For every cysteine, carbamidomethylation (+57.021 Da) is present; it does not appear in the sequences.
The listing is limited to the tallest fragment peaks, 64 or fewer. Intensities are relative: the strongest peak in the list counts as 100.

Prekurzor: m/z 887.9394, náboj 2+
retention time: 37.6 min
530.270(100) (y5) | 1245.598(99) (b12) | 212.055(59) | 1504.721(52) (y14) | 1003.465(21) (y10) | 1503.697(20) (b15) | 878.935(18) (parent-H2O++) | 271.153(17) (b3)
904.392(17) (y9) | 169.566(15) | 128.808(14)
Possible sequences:
1) GGRPQLYVMGADGSNPR, 90%
PTMs: none
Elemental formula: C74H119N25O24S
Mass error: +3.5 ppm
Source protein: Tol-Pal system protein TolB (tolB, Q57BI3)
Protein positions: 320-336
Taxon: Brucella abortus
Observed mass: 1773.864 Da

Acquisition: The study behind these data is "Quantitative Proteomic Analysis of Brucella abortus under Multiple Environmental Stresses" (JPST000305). Derived from Brucella abortus. Sample conditions: strain: 104-M; material: cells. The peptides come from proteins digested with trypsin. Instrument for these spectra: Q Exactive.